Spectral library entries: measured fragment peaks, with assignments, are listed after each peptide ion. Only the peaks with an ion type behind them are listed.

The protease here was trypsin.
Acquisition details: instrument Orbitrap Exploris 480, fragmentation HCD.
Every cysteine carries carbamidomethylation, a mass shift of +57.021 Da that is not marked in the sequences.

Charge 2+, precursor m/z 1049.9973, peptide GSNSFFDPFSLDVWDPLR
[120.081, 14] imm. F;
[175.119, 7] y1;
[202.081, 4] SN internal;
[235.108, 4] SF internal;
[259.104, 4] b3;
[318.141, 3] a4;
[328.125, 8] b4-H2O;
[346.135, 7] b4;
[385.255, 52] y3;
[465.209, 6] a5;
[475.192, 10] b5-H2O;
[493.203, 4] b5;
[500.281, 8] y4;
[672.852, 5] y11++;
[686.362, 11] y5;
[738.273, 4] b7-NH3;
[755.299, 4] b7;
[785.430, 15] y6;
[900.455, 12] y7;
[1013.542, 9] y8;
[1100.570, 14] y9;
[1247.639, 4] y10;
[1344.693, 100] y11;
[1459.723, 24] y12;
[1606.786, 25] y13;
[1753.849, 6] y14
Confidence in the match: firm, 99%

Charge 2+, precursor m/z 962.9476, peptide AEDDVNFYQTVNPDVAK
[120.081, 20] imm. F;
[129.102, 18] y1-H2O;
[130.086, 11] y1-NH3;
[136.075, 16] imm. Y;
[147.112, 23] y1;
[173.092, 24] a2;
[201.087, 34] b2;
[218.149, 21] y2;
[262.119, 10] NF internal;
[316.114, 18] b3;
[317.218, 16] y3;
[330.129, 13] DDV internal;
[426.197, 11] VNPD internal;
[431.140, 48] b4;
[502.214, 29] a5;
[529.297, 88] y5;
[530.209, 15] b5;
[627.226, 14] b6-NH3;
[643.340, 61] y6;
[742.406, 22] y7;
[791.314, 17] b7;
[843.456, 53] y8;
[954.485, 22] y9-NH3;
[971.515, 46] y9;
[1134.576, 100] y10;
[1281.645, 43] y11;
[1378.663, 11] y12-NH3;
[1395.686, 70] y12
Confidence in the match: firm, 99%

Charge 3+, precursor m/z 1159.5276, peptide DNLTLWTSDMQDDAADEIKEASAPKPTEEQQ
[159.091, 13] imm. W;
[215.139, 12] LT internal;
[230.077, 70] b2;
[343.160, 41] b3;
[426.198, 84] b4-H2O;
[444.207, 39] b4;
[539.282, 52] b5-H2O;
[557.292, 18] b5;
[731.323, 36] y6;
[743.374, 10] b6;
[956.466, 37] y8;
[1027.507, 11] y9;
[1028.508, 13] y9 isotope;
[1086.502, 9] y20++;
[1114.539, 12] y10;
[1142.026, 9] y21-NH3++;
[1185.577, 10] y11;
[1186.575, 14] y11 isotope;
[1216.051, 11] y22++;
[1308.580, 9] y24-NH3++;
[1314.616, 11] y12;
[1315.621, 12] y12 isotope;
[1317.079, 29] y24++;
[1317.580, 62] y24++ isotope;
[1359.104, 17] y25-NH3++;
[1367.606, 32] y25++;
[1368.103, 82] y25++ isotope;
[1442.703, 13] y13;
[1452.133, 21] y26-NH3++;
[1460.643, 43] y26++;
[1461.142, 100] y26++ isotope;
[1517.190, 15] y27++;
[1517.686, 40] y27++ isotope;
[1567.706, 9] y28++
Confidence in the match: firm, 99%

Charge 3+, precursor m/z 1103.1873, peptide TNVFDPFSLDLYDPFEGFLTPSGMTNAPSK
[120.081, 30] imm. F;
[136.075, 5] imm. Y;
[216.098, 40] b2;
[217.133, 15] PF-CO internal;
[245.128, 14] PF internal;
[315.166, 25] b3;
[331.197, 23] y3;
[360.155, 5] FDP internal;
[374.170, 17] PFE internal;
[402.234, 7] y4;
[431.192, 11] PFEG internal;
[489.197, 5] DPFE internal;
[495.239, 16] y10++;
[516.277, 6] y5;
[545.762, 7] y11++;
[560.275, 10] PFSLD internal;
[577.260, 14] b5;
[617.325, 8] y6;
[805.385, 10] y8;
[821.381, 8] b7;
[892.418, 11] y9;
[908.415, 7] b8;
[972.450, 6] y10-NH3;
[989.470, 100] y10;
[1003.486, 4] b9-H2O;
[1021.495, 8] b9;
[1090.518, 42] y11;
[1136.523, 6] b10;
[1203.601, 18] y12;
[1249.607, 6] b11;
[1350.670, 4] y13;
[1407.691, 11] y14;
[1412.669, 6] b12;
[1527.697, 11] b13;
[1528.700, 11] b13 isotope
Confidence in the match: firm, 99%

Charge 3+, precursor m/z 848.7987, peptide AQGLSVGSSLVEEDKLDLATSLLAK
[129.102, 28] y1-H2O;
[147.112, 18] y1;
[158.092, 33] QG-CO internal;
[183.076, 48] b2-NH3;
[186.087, 40] QG internal;
[200.103, 100] b2;
[200.140, 15] y2-H2O;
[218.150, 17] y2;
[240.098, 14] b3-NH3;
[257.124, 89] b3;
[258.145, 14] GLS internal;
[331.234, 17] y3;
[703.436, 16] y7;
[923.014, 15] y17++;
[931.544, 15] y9;
[966.531, 25] y18++;
[995.040, 93] y19++;
[1044.583, 34] y20++;
[1088.089, 94] y21++;
[1173.143, 76] y23++;
[1287.763, 22] y12;
[1416.792, 16] y13;
[1545.830, 33] y14;
[1644.904, 16] y15
Confidence in the match: firm, 99%